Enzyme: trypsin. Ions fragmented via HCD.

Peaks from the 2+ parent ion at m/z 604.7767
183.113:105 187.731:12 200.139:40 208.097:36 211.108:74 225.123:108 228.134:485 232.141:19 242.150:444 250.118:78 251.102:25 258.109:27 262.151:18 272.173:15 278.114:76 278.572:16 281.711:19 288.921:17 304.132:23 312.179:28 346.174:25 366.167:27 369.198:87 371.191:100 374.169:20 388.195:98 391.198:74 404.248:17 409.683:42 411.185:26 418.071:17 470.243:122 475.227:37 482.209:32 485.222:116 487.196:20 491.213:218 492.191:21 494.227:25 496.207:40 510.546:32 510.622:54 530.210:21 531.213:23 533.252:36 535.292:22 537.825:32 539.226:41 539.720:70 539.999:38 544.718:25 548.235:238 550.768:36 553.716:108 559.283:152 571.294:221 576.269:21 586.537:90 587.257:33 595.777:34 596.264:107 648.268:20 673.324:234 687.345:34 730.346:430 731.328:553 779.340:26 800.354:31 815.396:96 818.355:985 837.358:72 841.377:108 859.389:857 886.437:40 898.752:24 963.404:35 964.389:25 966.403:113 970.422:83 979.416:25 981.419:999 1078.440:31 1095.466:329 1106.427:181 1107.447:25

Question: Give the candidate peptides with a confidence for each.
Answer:
  INYSC[Carbamidomethyl]TTGHR: very strong

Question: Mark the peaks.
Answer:
200.139,a2
211.108,b2-NH3
228.134,b2
250.118,internal NY-CO
251.102,internal YS
278.114,internal NY
312.179,y2
366.167,y6++
369.198,y3
374.169,b3-NH3
391.198,b3
409.683,y7++
470.243,y4
482.209,y8-H2O++
491.213,y8++
539.226,y9-H2O++
539.720,y9-NH3++
548.235,y9++
571.294,y5
595.777,prec-H2O++
596.264,prec-NH3++
731.328,y6
800.354,y7-H2O
818.355,y7
963.404,y8-H2O
964.389,y8-NH3
981.419,y8
1078.440,y9-NH3
1095.466,y9

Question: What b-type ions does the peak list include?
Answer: b2 and b3.

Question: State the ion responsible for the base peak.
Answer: m/z 981.419 is assigned as y8, that is, the last 8 residues (YSCTTGHR), charge 1+.

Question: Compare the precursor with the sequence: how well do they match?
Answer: The calculated m/z equals 604.7775; accordingly, the error equals -1.3 ppm.

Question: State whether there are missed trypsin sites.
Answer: No, none.